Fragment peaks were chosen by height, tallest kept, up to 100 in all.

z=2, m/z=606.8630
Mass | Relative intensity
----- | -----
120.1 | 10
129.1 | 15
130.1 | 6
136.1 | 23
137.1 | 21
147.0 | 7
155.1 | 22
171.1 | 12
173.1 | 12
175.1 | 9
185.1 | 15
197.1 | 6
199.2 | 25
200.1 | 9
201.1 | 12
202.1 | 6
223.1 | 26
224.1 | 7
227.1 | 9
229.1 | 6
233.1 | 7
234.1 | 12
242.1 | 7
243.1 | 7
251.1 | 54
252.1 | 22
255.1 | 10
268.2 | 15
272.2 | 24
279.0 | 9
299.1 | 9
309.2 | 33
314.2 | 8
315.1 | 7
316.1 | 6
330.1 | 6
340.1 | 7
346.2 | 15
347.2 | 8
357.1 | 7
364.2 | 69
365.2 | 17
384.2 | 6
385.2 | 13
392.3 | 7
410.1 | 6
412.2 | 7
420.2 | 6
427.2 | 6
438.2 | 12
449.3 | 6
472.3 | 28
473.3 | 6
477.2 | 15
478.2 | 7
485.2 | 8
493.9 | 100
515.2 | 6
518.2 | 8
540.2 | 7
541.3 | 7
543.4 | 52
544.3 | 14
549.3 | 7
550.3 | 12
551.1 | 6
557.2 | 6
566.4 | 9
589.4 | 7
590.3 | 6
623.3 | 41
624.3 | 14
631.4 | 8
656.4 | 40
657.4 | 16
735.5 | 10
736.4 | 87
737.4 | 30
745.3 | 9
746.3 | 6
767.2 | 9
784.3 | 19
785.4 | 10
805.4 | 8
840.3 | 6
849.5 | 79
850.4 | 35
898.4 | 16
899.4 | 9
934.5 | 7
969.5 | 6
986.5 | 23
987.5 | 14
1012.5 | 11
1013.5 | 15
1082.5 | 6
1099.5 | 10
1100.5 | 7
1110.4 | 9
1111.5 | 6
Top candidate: ILHLLGQEGPK[Label:13C(6)15N(2)]
Reliability: 99%
Could also be: -
Chemical formula: C49[13C]6H93N13[15N]2O15
Monoisotopic mass: 1211.7118 Da
Error: -0.3 ppm
Protein match: Coatomer subunit gamma-1 (COPG1, Q9Y678)
Protein's organism: Homo sapiens
Observed mass: 1211.711 Da
Peak assignments: y9^2+ 493.9 | y7 736.4 | y8 849.5 | b3 364.2 | y6 623.3 | y8 isotope 850.4 | y3 309.2 | y7 isotope 737.4 | a2 199.2 | y9 986.5 | y2 252.1 | y1 155.1 | b3 isotope 365.2 | b4 477.2 | b3-H2O 346.2 | y6 isotope 624.3 | y9 isotope 987.5 | y4 438.2 | y10^2+ 550.3 | y2-H2O 234.1 | y10 1099.5 | b2 227.1 | y5 566.4 | y10 isotope 1100.5 | y5-NH3 549.3 | y9-NH3 969.5 | a4 449.3 | y4-H2O 420.2 | y10-NH3 1082.5

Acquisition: The sample analysed here came from Homo sapiens. What were the spectra measured on? Orbitrap Fusion. Fragments were measured at unit resolution, so match them within 0.5 m/z.